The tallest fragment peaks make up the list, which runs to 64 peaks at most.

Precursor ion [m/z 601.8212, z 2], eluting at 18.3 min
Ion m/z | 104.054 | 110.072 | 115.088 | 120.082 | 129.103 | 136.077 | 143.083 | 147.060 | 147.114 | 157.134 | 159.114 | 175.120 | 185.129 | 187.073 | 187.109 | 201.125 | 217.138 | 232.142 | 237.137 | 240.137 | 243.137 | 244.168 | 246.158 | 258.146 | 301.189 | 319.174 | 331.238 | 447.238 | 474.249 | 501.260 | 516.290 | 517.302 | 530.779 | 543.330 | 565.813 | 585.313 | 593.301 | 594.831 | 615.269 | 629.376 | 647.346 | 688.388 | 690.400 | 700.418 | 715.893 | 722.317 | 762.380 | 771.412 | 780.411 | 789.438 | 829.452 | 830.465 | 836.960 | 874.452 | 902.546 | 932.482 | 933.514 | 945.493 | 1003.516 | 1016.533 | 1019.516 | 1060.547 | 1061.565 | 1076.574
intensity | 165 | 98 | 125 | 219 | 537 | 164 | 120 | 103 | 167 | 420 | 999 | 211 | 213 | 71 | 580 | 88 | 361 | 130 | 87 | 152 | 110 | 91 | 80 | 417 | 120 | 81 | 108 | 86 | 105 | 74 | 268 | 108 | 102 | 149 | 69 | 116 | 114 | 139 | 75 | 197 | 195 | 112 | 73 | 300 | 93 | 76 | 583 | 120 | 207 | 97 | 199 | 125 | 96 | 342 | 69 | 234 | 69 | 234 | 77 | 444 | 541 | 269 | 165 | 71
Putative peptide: SVAAGEDLEAIK
P(correct): 99%
Mods: none; Monoisotopic mass: 1201.6190 Da; Precursor error: +7.3 ppm; Share of listed intensity explained: 34%; Backbone bonds with an ion: 6 of 11; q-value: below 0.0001; Species: Acididesulfobacillus acetoxydans; Order not shown by the fragments: S1-V2, G5-E6, D7-E9, A10-I11
Identified fragments: {"129.103": "y1-H2O", "147.114": "y1", "159.114": "a2", "187.109": "b2", "240.137": "b3-H2O", "258.146": "b3", "331.238": "y3", "593.301": "precursor-NH3++", "688.388": "y6", "874.452": "y8", "945.493": "y9", "1016.533": "y10"}

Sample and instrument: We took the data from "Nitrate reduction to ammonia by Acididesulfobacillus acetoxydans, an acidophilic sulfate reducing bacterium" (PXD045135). Taxonomy: Acididesulfobacillus acetoxydans. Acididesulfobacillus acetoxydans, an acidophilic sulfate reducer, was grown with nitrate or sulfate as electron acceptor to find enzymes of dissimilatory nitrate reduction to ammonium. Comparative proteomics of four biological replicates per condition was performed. Conditions of this sample: strain: DSM 29876; material: cells; medium: anoxic basal medium with glycerol and yeast extract; time: mid-exponential phase; treatment: nitrate as electron acceptor (20 mM nitrate). The digesting enzyme was trypsin. The fragmentation method was HCD, and the measurements were made on Orbitrap Exploris 480.